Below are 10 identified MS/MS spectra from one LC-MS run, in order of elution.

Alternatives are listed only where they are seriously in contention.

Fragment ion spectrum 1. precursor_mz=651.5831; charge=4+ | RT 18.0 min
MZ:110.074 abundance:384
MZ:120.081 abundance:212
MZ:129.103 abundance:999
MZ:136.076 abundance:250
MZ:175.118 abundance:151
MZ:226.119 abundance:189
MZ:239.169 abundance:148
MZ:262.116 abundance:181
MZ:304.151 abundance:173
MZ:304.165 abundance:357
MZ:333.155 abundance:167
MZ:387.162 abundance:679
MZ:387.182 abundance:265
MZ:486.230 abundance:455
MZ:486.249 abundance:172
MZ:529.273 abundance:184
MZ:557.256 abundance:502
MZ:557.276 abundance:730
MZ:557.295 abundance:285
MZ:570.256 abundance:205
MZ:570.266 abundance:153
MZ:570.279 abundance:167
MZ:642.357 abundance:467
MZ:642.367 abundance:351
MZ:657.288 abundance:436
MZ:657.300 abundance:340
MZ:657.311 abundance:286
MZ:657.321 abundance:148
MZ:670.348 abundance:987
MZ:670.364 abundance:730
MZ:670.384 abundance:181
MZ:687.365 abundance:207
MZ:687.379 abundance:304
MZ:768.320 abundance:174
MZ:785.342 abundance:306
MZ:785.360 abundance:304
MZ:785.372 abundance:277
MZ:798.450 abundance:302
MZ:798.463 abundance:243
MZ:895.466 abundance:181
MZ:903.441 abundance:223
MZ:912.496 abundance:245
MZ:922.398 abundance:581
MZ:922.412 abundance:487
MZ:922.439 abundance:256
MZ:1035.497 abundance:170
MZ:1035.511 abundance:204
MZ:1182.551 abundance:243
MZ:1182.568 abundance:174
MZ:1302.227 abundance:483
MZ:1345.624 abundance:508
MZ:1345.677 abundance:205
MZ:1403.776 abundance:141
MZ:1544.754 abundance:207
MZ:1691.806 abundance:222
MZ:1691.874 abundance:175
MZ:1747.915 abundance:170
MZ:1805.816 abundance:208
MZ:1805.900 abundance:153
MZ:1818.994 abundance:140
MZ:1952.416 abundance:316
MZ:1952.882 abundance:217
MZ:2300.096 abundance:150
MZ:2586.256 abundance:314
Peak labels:
m/z 110.074: Imm-H
m/z 120.081: Imm-F
m/z 136.076: Imm-Y
m/z 175.118: y1
m/z 262.116: NF internal
m/z 304.165: y2
m/z 333.155: NFA internal
m/z 387.162: b3
m/z 486.230: b4
m/z 529.273: a5
m/z 557.276: b5
m/z 557.295: b10-NH3²⁺
m/z 570.266: y4
m/z 642.357: a6
m/z 657.300: y5
m/z 670.348: b6
m/z 768.320: y6-NH3
m/z 785.360: y6
m/z 798.450: b7
m/z 895.466: b8-NH3
m/z 903.441: y14²⁺
m/z 912.496: b8
m/z 922.412: y7
m/z 1035.497: y8
m/z 1182.568: y9
m/z 1345.624: y10
m/z 1403.776: b12-H2O
m/z 1544.754: y12
m/z 1691.806: y13
m/z 1805.900: y14
m/z 1818.994: b15
m/z 2300.096: b19
Candidates: {"RDDVALKNFAKYFLHQSHEER": "near certain"}
Order not shown by the fragments: R1-D3, A10-K11, H18-E19

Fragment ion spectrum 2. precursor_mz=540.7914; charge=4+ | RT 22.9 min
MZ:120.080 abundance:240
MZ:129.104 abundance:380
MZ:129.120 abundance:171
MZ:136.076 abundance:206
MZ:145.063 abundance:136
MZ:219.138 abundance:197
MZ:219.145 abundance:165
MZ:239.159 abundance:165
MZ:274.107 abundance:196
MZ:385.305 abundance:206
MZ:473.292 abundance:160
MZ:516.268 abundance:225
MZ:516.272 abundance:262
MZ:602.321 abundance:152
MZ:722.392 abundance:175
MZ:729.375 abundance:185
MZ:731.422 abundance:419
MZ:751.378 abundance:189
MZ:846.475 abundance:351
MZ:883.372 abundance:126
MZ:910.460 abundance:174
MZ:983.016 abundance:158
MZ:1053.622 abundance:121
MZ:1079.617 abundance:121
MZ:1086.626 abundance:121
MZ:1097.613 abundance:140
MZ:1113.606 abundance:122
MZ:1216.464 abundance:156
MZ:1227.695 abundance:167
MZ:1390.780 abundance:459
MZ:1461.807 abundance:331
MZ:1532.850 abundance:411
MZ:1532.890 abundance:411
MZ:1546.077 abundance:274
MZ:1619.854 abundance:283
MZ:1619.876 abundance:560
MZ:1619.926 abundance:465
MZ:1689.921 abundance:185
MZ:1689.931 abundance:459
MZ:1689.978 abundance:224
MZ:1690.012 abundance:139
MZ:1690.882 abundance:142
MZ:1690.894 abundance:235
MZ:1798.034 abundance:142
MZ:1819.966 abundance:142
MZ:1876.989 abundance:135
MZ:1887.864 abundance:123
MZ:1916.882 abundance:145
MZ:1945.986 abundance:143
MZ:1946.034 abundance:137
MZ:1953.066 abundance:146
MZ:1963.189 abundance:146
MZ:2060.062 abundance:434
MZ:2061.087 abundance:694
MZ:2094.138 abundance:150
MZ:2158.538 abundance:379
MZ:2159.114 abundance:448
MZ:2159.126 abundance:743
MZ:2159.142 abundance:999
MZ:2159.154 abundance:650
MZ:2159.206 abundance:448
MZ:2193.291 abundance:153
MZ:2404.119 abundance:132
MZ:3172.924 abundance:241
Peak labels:
m/z 120.080: Imm-F
m/z 274.107: SGE internal
m/z 722.392: y12-H2O²⁺
m/z 729.375: y6-NH3
m/z 731.422: y12²⁺
m/z 910.460: y16²⁺
m/z 1097.613: y9-NH3
m/z 1390.780: y11
m/z 1461.807: y12
m/z 1532.850: y13
m/z 1619.876: y14
m/z 1690.894: y15
m/z 1819.966: y16
m/z 1876.989: y17
m/z 1945.986: y18-H2O
m/z 2061.087: y19
Candidates: {"VPSGEASAAFERLVKENSRL": "very likely"}
Order not shown by the fragments: P2-S3, F10-L20

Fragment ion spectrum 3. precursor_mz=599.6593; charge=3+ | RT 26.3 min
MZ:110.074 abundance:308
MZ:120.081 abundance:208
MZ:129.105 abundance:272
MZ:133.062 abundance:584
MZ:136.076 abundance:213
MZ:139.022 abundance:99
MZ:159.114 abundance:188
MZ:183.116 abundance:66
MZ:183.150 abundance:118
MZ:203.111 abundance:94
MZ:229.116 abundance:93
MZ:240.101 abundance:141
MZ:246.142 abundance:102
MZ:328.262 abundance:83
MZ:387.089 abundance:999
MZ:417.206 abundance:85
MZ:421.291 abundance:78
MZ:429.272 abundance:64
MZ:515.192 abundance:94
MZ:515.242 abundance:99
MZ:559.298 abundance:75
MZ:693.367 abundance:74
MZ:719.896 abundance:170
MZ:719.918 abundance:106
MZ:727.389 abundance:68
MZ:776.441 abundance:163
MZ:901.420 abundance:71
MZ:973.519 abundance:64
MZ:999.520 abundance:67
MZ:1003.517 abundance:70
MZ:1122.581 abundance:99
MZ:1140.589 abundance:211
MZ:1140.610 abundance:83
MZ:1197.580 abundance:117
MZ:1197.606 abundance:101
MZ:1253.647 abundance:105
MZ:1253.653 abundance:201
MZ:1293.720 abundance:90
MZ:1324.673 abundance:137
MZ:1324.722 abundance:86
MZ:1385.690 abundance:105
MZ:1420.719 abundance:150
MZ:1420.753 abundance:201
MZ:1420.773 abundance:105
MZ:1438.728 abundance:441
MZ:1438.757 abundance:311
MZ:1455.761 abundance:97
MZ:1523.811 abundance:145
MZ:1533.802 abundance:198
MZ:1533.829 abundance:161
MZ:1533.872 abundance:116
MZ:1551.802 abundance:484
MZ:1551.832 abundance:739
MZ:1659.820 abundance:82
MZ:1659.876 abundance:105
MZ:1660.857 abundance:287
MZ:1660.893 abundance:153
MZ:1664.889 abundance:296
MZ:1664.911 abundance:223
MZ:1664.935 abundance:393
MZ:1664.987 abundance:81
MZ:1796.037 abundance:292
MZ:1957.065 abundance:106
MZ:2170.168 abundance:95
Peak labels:
m/z 110.074: Imm-H
m/z 120.081: Imm-F
m/z 133.062: y1
m/z 229.116: y2-NH3
m/z 240.101: b2-H2O
m/z 246.142: y2
m/z 719.896: b13²⁺
m/z 776.441: b14²⁺
m/z 1003.517: b9
m/z 1122.581: b10-H2O
m/z 1140.589: b10
m/z 1253.653: b11
m/z 1324.722: b12
m/z 1420.719: b13-H2O
m/z 1438.757: b13
m/z 1533.829: b14-H2O
m/z 1551.832: b14
m/z 1664.911: b15
Candidates: {"EQVKNFVASHIANILN": "very likely"}
Order not shown by the fragments: E1-S9

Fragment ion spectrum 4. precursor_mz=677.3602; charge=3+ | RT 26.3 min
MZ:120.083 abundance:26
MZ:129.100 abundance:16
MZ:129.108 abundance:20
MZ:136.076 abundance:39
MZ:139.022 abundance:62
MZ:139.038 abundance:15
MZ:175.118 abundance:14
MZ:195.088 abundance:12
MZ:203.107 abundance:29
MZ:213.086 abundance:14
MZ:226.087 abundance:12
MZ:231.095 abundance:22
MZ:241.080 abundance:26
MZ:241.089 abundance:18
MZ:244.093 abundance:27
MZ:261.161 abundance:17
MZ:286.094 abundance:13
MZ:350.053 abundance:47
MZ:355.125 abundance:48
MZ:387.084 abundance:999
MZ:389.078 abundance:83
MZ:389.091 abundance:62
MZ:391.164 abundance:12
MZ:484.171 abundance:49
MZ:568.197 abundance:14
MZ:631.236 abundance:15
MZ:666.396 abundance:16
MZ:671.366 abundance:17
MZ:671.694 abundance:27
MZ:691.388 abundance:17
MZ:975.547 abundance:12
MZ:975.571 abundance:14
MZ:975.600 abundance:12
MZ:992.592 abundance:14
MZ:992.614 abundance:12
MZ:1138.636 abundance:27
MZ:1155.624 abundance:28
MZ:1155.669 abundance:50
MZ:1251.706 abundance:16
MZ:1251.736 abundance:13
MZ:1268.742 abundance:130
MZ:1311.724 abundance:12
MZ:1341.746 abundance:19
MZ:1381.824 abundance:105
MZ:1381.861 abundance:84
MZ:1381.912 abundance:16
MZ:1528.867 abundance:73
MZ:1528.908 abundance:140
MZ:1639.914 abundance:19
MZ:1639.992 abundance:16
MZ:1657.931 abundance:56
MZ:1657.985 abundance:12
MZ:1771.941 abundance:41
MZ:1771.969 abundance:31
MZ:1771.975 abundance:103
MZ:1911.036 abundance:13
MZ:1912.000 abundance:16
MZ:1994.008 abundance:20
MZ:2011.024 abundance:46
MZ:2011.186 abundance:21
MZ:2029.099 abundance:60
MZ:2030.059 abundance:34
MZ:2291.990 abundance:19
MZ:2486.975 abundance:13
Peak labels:
m/z 136.076: Imm-Y
m/z 175.118: y1
m/z 231.095: a2
m/z 241.080: b2-H2O
m/z 355.125: b3-H2O
m/z 391.164: NEF internal
m/z 631.236: b5-H2O
m/z 666.396: y5
m/z 975.571: y8-NH3
m/z 992.592: y8
m/z 1138.636: y9-NH3
m/z 1251.706: y10-NH3
m/z 1268.742: y10
m/z 1381.824: y11
m/z 1639.914: y13-H2O
m/z 1657.931: y13
m/z 1771.975: y14
m/z 2030.059: precursor
Candidates: {"EENEFILYAVRKSIYR": "near certain"}
Order not shown by the fragments: E4-F5, L7-Y8, A9-R11, K12-Y15

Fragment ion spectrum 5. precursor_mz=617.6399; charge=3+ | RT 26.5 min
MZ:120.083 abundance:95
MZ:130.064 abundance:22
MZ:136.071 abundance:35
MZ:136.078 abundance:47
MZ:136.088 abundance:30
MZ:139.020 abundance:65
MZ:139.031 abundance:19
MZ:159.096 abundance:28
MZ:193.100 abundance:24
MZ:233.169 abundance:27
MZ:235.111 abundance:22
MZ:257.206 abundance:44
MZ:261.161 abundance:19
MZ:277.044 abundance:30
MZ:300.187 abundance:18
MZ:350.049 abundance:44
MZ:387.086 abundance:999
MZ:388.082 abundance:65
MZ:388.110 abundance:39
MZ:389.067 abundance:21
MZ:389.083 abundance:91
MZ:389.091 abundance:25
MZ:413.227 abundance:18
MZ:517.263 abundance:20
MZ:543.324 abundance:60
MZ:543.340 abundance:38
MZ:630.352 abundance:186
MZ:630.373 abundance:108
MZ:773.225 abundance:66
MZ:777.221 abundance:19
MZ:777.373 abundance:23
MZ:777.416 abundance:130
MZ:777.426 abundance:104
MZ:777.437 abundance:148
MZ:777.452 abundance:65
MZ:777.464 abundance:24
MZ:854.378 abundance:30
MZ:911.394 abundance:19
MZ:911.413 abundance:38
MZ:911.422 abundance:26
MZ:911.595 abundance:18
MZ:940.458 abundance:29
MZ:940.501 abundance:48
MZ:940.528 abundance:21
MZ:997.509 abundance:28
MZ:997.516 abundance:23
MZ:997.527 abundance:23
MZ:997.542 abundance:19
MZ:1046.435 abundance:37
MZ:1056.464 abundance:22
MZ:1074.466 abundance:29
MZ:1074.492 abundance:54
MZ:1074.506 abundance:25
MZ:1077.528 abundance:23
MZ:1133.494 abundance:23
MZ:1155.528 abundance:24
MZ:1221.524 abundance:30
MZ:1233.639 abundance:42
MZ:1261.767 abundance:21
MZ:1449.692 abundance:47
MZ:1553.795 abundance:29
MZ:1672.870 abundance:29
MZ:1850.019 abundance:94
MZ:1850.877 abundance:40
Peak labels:
m/z 120.083: Imm-F
m/z 136.078: Imm-Y
m/z 300.187: y3
m/z 543.324: y5
m/z 630.352: y6
m/z 777.426: y7
m/z 854.378: b7
m/z 911.413: b8
m/z 940.501: y8
m/z 997.509: y9
m/z 1056.464: b9-H2O
m/z 1074.492: b9
m/z 1221.524: b10
m/z 1850.877: precursor
Candidates: {"GPHQFWTGYFSSRPAL": "very likely"}
Order not shown by the fragments: G1-T7, S12-R13, P14-L16

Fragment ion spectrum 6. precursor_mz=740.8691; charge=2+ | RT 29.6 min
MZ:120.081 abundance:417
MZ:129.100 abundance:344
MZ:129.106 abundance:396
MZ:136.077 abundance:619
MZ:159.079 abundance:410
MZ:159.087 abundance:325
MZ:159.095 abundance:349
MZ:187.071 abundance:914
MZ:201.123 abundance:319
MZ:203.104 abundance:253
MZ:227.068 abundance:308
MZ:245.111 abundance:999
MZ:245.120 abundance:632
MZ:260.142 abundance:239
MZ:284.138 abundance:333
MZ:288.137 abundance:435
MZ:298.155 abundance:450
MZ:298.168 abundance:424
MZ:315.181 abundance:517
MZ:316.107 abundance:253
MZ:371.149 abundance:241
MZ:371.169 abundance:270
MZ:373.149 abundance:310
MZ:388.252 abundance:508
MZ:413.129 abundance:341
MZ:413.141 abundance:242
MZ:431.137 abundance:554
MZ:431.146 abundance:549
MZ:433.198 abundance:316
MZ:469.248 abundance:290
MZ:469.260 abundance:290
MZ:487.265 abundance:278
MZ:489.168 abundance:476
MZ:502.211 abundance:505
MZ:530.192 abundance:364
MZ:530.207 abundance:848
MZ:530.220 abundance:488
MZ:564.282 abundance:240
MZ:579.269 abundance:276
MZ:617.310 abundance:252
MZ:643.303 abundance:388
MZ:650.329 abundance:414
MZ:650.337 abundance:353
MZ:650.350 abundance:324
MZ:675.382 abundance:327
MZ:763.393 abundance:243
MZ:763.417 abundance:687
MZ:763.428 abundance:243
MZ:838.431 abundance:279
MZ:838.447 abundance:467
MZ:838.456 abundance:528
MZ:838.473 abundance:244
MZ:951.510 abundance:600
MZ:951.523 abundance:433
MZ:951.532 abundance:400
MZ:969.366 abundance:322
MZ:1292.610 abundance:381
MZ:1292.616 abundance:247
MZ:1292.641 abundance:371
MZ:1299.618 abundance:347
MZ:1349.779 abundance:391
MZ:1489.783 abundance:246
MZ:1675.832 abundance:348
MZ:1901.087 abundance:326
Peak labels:
m/z 136.077: Imm-Y
m/z 159.079: a2
m/z 187.071: b2
m/z 316.107: b3
m/z 388.252: y4
m/z 413.129: b4-H2O
m/z 431.137: b4
m/z 487.265: TWKA internal
m/z 502.211: a5
m/z 530.207: b5
m/z 564.282: IYTW internal
m/z 643.303: b6
m/z 675.382: y6
m/z 838.447: y7
m/z 951.532: y8
m/z 1292.616: b11
Candidates: {"GEEDVIYTWKALG": "near certain"}
Order not shown by the fragments: G1-E2, T8-W9, K10-A11, L12-G13

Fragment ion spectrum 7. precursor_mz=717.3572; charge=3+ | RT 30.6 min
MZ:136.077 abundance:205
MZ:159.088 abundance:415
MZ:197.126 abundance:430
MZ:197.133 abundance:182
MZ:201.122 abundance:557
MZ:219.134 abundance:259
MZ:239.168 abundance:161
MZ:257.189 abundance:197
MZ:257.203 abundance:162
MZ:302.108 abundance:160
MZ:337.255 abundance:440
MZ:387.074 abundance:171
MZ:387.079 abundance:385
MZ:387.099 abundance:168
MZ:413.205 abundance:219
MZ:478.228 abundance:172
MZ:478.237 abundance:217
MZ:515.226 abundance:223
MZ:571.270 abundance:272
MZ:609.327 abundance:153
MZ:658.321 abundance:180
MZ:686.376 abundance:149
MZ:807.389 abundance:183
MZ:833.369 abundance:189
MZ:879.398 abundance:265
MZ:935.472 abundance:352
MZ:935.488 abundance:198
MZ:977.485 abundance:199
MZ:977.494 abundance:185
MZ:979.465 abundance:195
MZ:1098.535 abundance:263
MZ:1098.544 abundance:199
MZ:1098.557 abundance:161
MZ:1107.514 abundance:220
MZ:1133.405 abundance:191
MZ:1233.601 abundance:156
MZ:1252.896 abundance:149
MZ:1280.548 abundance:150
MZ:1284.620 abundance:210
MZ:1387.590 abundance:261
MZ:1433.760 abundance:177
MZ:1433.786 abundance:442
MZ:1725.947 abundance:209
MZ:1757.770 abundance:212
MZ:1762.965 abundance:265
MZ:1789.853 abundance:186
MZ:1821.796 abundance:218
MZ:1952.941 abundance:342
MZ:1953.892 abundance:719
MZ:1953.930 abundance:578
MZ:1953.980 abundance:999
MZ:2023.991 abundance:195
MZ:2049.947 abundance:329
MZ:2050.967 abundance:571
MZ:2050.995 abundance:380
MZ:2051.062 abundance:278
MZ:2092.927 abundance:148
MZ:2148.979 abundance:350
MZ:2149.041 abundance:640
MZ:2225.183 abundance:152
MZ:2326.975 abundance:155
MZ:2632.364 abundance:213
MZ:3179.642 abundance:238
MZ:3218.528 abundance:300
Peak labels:
m/z 136.077: Imm-Y
m/z 197.126: b2
m/z 413.205: PVTD internal
m/z 478.228: y4
m/z 609.327: b6
m/z 807.389: y7
m/z 879.398: y14²⁺
m/z 935.472: y8
m/z 977.485: y16²⁺
m/z 1098.535: y9
m/z 1284.620: y10
m/z 1757.770: y14
m/z 1953.930: y16
m/z 2050.967: y17
Candidates: {"VPPVTDWAWYKITDSEDK": "near certain"}
Order not shown by the fragments: P3-V4, T5-D6, W7-A8, I12-D14, S15-K18

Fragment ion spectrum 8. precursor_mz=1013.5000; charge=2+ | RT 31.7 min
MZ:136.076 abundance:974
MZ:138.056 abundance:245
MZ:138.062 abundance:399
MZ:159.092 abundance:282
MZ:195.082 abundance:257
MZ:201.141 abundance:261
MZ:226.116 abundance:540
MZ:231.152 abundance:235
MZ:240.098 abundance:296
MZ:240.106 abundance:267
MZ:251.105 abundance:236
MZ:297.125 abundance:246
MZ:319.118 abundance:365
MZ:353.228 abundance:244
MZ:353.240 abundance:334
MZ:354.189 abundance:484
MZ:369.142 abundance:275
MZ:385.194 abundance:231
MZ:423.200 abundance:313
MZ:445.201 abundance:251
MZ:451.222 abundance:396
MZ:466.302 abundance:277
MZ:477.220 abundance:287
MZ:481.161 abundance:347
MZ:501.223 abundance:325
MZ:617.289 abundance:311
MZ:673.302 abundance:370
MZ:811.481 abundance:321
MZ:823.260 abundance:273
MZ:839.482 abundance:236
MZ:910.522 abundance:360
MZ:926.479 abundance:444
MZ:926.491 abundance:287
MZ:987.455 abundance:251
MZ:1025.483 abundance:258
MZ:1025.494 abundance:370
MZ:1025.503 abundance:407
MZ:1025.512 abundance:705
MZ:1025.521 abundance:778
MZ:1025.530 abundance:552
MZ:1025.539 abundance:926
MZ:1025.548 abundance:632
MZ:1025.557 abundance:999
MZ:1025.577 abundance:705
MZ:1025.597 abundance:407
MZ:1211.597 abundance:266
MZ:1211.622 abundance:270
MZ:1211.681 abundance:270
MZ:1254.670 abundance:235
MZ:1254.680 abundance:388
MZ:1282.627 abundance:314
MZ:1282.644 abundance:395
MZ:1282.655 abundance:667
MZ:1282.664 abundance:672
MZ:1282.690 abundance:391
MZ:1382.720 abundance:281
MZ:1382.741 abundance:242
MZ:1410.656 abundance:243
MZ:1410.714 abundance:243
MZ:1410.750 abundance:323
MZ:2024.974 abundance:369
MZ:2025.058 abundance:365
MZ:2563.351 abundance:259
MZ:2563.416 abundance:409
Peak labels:
m/z 159.092: Imm-W
m/z 353.228: b3
m/z 811.481: a7
m/z 839.482: b7
m/z 910.522: b8
m/z 1025.539: b9
m/z 1211.622: b10
m/z 1254.670: a11
m/z 1282.655: b11
m/z 1382.720: a12
m/z 1410.714: b12
Candidates: {"VPRLPEFADWAQEQGDAP": "very likely"}
Order not shown by the fragments: V1-R3, L4-F7, E13-P18

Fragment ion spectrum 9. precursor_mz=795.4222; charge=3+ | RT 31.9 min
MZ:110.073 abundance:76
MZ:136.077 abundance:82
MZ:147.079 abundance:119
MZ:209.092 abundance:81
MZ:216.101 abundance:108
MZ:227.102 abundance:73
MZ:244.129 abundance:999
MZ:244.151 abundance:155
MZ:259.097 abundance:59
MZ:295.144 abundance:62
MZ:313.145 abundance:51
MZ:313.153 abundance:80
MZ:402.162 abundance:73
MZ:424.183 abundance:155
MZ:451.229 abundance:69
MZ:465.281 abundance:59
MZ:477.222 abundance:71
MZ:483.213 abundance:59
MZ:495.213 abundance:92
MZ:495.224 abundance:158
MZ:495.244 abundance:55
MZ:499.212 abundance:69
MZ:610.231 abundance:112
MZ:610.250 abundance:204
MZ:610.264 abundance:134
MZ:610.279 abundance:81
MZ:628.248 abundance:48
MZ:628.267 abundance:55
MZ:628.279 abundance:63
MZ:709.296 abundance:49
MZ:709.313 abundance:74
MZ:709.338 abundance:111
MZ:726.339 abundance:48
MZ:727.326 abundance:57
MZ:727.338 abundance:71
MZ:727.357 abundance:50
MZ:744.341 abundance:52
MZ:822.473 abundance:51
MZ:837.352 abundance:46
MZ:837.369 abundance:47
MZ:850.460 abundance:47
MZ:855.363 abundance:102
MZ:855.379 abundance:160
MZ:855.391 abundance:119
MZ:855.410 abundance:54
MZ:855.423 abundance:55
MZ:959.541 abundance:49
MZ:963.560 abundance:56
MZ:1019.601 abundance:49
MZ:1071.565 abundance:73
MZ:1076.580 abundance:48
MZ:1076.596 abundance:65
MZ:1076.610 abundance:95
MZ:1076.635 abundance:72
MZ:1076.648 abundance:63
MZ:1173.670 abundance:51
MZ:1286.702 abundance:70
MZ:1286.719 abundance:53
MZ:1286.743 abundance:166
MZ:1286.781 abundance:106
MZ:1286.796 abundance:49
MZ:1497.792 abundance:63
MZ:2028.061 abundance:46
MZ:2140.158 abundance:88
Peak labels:
m/z 110.073: Imm-H
m/z 147.079: y1
m/z 209.092: b2-H2O
m/z 216.101: SQ internal
m/z 227.102: b2
m/z 244.129: y2
m/z 295.144: PSQ-H2O internal
m/z 313.153: PSQ internal
m/z 402.162: SQAD internal
m/z 424.183: b4-H2O
m/z 465.281: HTIL internal
m/z 495.224: b5-H2O
m/z 499.212: PSQAD internal
m/z 610.250: b6-H2O
m/z 628.248: b6
m/z 709.313: b7-H2O
m/z 727.326: b7
m/z 837.369: b8-H2O
m/z 855.379: b8
m/z 2028.061: b20
m/z 2140.158: y21-H2O
Candidates: {"EPSQADVQPLGPSSLAVHTILPQ": "very likely"}
Order not shown by the fragments: E1-P2, S3-D6, P9-I20

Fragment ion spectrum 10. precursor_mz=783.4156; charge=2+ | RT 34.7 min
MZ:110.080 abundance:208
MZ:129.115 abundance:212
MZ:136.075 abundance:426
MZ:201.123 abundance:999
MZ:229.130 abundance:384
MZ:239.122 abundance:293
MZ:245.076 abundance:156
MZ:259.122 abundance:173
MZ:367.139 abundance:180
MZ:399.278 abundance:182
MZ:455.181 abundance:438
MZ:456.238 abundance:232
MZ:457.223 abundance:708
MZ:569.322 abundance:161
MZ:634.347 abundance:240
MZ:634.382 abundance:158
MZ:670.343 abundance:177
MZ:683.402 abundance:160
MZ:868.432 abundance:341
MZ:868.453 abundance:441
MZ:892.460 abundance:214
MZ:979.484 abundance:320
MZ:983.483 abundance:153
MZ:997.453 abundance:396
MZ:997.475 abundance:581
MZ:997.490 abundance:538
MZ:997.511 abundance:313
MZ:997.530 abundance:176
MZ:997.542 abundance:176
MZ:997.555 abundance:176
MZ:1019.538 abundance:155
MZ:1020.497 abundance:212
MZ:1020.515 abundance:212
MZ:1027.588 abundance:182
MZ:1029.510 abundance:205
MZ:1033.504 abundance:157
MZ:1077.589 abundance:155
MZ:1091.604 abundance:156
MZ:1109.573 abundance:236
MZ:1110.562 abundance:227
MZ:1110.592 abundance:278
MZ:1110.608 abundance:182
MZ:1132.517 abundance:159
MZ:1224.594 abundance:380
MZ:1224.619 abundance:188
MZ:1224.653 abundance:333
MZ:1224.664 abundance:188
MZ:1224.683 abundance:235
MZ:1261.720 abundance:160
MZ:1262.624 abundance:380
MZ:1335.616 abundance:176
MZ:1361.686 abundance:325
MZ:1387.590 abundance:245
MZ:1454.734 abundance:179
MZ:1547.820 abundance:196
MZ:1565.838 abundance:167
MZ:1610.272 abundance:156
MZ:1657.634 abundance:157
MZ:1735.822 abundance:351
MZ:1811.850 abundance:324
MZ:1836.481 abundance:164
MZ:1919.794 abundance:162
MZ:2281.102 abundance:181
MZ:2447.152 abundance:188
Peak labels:
m/z 129.115: Imm-R
m/z 201.123: a2
m/z 456.238: b4
m/z 569.322: b5
m/z 634.347: y6
m/z 868.453: y8
m/z 979.484: y9-H2O
m/z 997.490: y9
m/z 1019.538: b9
m/z 1110.592: y10
m/z 1224.619: y11
m/z 1262.624: b11
m/z 1361.686: b12
Candidates: {"DLINIESFSSRVVS": "near certain"}
Order not shown by the fragments: D1-I3, S7-F8, S10-R11, V13-S14

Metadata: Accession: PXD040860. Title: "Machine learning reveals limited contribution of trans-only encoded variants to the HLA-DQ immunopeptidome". Taxon: Homo sapiens. The sample: run type: fraction series; strain: IHW09072; material: HLA-homozygous B lymphoblastoid cells; medium: RPMI with 15% fetal bovine serum and sodium pyruvate; extract: HLA-DQ-bound peptides (SPVL3 antibody affinity eluate); fraction: RP-HPLC fraction 24. Was there a digestion step? No, the peptides were measured without protease treatment. Instrument = TripleTOF 5600.